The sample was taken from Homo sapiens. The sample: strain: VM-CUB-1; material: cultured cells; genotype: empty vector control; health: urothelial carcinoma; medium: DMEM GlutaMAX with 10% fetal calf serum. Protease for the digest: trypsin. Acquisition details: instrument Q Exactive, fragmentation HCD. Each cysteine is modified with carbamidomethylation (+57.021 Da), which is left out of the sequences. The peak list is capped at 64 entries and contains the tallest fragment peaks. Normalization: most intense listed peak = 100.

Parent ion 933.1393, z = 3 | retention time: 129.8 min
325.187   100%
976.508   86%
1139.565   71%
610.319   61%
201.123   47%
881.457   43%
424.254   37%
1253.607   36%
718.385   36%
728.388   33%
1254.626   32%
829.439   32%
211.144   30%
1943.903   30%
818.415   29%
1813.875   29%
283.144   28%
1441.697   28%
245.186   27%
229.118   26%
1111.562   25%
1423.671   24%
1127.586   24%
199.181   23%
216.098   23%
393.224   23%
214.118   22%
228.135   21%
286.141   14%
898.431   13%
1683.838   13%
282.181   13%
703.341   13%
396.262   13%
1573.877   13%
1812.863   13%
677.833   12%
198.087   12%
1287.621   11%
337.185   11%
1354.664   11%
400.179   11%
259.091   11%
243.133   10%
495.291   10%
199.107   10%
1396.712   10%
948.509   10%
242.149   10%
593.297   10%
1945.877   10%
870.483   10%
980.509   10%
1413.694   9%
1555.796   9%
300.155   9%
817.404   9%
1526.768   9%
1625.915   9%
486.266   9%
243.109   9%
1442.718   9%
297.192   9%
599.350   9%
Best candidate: TLRDIETFYNTSIEEMPLNVADLI - 99%
Modifications: none; Chemical formula: C124H197N29O42S; Explained intensity: 49%; Organism: Homo sapiens
Labelled peaks: 245.186 y2+; 486.266 b4+; 599.350 b5+; 728.388 b6+; 829.439 b7+; 976.508 b8+; 1139.565 b9+; 1253.607 b10+; 1354.664 b11+; 677.833 b11++; 1441.697 b12+; 1812.863 b15+; 1943.903 b16+; 1526.768 y14-H2O+; 1423.671 b12-H2O+; 948.509 a8+; 1413.694 a12+; 286.141 internal-VAD; 300.155 internal-ADL; 325.187 internal-PLN; 400.179 internal-NVAD; 424.254 internal-PLNV; 495.291 internal-PLNVA; 610.319 internal-PLNVAD